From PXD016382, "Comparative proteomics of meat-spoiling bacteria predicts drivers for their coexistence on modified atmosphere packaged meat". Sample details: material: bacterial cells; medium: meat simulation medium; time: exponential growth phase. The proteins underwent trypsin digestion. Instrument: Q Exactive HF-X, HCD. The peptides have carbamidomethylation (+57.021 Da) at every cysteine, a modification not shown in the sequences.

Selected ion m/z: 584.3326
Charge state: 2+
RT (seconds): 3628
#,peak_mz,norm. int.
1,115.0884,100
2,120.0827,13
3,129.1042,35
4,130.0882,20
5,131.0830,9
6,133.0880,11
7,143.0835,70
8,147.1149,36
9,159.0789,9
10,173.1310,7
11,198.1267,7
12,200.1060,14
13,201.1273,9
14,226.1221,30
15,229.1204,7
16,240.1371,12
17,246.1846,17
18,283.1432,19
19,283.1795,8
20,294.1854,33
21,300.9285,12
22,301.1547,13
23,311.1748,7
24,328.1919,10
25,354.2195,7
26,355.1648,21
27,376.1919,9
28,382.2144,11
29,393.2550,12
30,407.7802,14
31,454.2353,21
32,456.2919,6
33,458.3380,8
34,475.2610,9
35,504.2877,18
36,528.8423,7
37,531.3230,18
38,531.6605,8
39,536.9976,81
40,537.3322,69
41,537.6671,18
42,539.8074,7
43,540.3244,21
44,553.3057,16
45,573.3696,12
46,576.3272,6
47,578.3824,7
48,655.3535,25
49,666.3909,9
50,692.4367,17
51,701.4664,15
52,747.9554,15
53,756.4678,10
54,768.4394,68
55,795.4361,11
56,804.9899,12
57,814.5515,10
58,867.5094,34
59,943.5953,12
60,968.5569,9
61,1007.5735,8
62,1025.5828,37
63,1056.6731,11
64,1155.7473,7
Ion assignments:
- a2, 115.0884
- imm(F), 120.0827
- y1-H2O, 129.1042
- y1-NH3, 130.0882
- internal GT-CO, 131.0830
- b2, 143.0835
- y1, 147.1149
- internal GT, 159.0789
- internal TV-CO, 173.1310
- b3, 200.1060
- internal TV, 201.1273
- internal LD, 229.1204
- b4-H2O, 283.1432
- y2, 294.1854
- b4, 301.1547
- internal VLD, 328.1919
- internal LDF, 376.1919
- b5-H2O, 382.2144
- y3, 393.2550
- internal VLDF, 475.2610
- y9-H2O++, 504.2877
- y10-H2O++, 539.8074
- y4, 540.3244
- y5, 655.3535
- y6, 768.4394
- y7, 867.5094
- y8, 968.5569
- y9-H2O, 1007.5735
- y9, 1025.5828
Interpretation: AAGTVLDFVFK
How sure: very high, 99%
PTMs: none
Monoisotopic mass: 1166.6336 Da
Mass error: +14.6 ppm
Share of listed intensity explained: 55%
Looks chimeric with: AAPQEVVLEIKDLVVK (3+), giving b3 240.1371, y2 246.1846, y4 458.3380, y5 573.3696, y6 701.4664, y7 814.5515, y8 943.5953, y10 1155.7473